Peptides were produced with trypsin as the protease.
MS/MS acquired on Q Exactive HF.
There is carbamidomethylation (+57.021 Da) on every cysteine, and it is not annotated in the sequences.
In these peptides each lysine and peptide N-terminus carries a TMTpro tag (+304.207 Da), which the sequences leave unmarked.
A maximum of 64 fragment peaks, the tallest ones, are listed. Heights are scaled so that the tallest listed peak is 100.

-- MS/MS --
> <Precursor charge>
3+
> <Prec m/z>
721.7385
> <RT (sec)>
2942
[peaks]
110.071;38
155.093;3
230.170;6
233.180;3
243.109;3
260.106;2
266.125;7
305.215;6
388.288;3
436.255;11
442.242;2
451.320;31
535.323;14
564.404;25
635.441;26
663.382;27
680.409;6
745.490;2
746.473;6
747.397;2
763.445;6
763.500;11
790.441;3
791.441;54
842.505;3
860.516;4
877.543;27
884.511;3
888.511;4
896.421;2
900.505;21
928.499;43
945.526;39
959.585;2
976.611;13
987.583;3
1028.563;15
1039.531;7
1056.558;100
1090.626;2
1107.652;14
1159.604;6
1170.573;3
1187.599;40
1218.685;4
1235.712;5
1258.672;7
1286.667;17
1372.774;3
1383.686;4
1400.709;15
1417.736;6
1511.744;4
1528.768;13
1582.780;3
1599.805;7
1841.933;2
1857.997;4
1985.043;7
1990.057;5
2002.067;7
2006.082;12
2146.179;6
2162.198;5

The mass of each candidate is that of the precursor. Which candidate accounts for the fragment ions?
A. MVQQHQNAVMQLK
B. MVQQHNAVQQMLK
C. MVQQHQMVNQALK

C, peptide MVQQHQMVNQALK. Matched b and y ions: 12 for A, 10 for B and 20 for C.

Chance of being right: 99%
Annotation:
| m/z | ion |
|---|---|
| 451.320 | y(1)+ |
| 564.404 | y(2)+ |
| 635.441 | y(3)+ |
| 763.500 | y(4)+ |
| 877.543 | y(5)+ |
| 976.611 | y(6)+ |
| 1107.652 | y(7)+ |
| 1235.712 | y(8)+ |
| 1372.774 | y(9)+ |
| 436.255 | b(1)+ |
| 535.323 | b(2)+ |
| 663.382 | b(3)+ |
| 791.441 | b(4)+ |
| 928.499 | b(5)+ |
| 1056.558 | b(6)+ |
| 1187.599 | b(7)+ |
| 1286.667 | b(8)+ |
| 1400.709 | b(9)+ |
| 1528.768 | b(10)+ |
| 1599.805 | b(11)+ |
| 745.490 | y(4)-H2O+ |
| 746.473 | y(4)-NH3+ |
| 860.516 | y(5)-NH3+ |
| 959.585 | y(6)-NH3+ |
| 1090.626 | y(7)-NH3+ |
| 1218.685 | y(8)-NH3+ |
| 1039.531 | b(6)-NH3+ |
| 1170.573 | b(7)-NH3+ |
| 1383.686 | b(9)-NH3+ |
| 1511.744 | b(10)-NH3+ |
| 1582.780 | b(11)-NH3+ |
| 763.445 | a(4)+ |
| 900.505 | a(5)+ |
| 1028.563 | a(6)+ |
| 1159.604 | a(7)+ |
| 1258.672 | a(8)+ |
| 243.109 | int. NQ |
| 260.106 | int. QM |
| 266.125 | int. QH |
| 110.071 | Imm-H |
| 305.215 | cleaved tag |